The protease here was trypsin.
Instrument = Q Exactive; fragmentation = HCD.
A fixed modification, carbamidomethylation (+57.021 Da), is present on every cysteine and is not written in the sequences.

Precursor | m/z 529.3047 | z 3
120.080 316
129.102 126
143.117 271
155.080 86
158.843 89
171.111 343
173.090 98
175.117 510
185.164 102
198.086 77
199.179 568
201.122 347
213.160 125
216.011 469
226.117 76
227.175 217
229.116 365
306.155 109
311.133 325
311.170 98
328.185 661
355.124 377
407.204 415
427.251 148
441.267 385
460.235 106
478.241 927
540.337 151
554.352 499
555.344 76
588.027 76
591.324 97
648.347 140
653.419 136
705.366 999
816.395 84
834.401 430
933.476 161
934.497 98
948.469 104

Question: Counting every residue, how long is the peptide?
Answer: 15 residues.

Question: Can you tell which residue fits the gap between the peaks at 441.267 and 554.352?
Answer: They sit 113.085 apart, and that matches leucine or isoleucine (L/I) (residue mass 113.084).

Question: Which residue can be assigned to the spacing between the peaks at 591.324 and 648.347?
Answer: Observed 57.023, residue mass 57.021, matched to glycine (G).

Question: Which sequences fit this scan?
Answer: LIVDLVVEGGLATMR, very high, 99%

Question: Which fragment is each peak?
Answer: 143.12 [int. GL-CO], 155.08 [int. AT-H2O], 171.11 [int. GL], 173.09 [int. AT], 175.12 [y1], 185.16 [int. IV-CO], 199.18 [a2], 201.12 [int. DL-CO], 213.16 [int. IV], 227.18 [b2], 229.12 [int. DL], 306.16 [y2], 328.19 [int. IVD], 407.20 [y3], 427.25 [int. VDLV], 441.27 [b4], 460.24 [y4-H2O], 478.24 [y4], 554.35 [b5], 591.32 [y5], 648.35 [y6], 653.42 [b6], 705.37 [y7], 816.40 [y8-H2O], 834.40 [y8], 933.48 [y9]

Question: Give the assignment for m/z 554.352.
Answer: You are looking at b5 at m/z 554.352, which corresponds to the first 5 residues (LIVDL), charge 1+.

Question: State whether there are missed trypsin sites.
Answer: No site was missed.

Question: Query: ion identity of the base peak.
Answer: m/z 705.366 corresponds to y7, i.e. the last 7 residues (GGLATMR), charge 1+.